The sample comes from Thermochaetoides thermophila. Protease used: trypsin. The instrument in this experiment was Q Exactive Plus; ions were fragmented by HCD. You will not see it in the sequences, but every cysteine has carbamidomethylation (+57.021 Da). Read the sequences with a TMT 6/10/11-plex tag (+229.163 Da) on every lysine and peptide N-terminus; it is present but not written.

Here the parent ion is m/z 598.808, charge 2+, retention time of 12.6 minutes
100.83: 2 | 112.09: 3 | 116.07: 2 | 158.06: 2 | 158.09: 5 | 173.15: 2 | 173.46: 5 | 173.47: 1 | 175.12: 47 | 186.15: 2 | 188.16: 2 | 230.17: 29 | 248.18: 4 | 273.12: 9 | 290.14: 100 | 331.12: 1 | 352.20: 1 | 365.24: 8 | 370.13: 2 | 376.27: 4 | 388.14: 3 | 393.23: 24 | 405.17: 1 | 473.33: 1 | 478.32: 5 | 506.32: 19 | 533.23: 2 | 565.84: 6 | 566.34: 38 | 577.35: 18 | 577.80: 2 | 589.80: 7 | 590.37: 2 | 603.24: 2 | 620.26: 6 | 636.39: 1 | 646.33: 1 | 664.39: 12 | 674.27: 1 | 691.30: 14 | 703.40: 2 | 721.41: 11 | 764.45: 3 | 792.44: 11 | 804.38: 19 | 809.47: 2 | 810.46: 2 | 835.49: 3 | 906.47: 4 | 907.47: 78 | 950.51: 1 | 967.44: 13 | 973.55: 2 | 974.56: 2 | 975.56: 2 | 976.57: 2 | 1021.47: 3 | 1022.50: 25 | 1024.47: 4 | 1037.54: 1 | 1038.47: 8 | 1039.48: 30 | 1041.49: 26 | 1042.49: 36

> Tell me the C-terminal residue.
Arginine, i.e. R.

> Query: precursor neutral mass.
From (m/z − 1.00728) × 2 we get 1195.601 Da.

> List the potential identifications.
YLASGADDR
Posterior probability: 99%

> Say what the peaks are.
- 290.14: y2+
- 907.47: b7+
- 175.12: y1+
- 230.17: intact tag
- 1022.50: b8+
- 393.23: b1+
- 506.32: b2+
- 804.38: y8+
- 577.35: b3+
- 691.30: y7+
- 664.39: b4+
- 721.41: b5+
- 792.44: b6+
- 273.12: y2-NH3+
- 365.24: a1+
- 589.80: precursor-H2O++
- 620.26: y6+
- 478.32: a2+
- 158.09: y1-NH3+
- 388.14: y3-NH3+
- 764.45: a6+
- 112.09: imm R-NH3
- 533.23: y5+
- 703.40: b5-H2O+
- 603.24: y6-NH3+
- 674.27: y7-NH3+
- 636.39: a4+
- 331.12: SGAD internal
- 405.17: y3+

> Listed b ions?
b1, b2, b3, b4, b5, b6, b7 and b8.

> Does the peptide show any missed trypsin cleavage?
No missed sites.

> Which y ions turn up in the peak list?
y1, y2, y3, y5, y6, y7 and y8.

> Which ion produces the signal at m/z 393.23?
Peak m/z 393.23 -> b1+: the first residue (Y), charge 1+.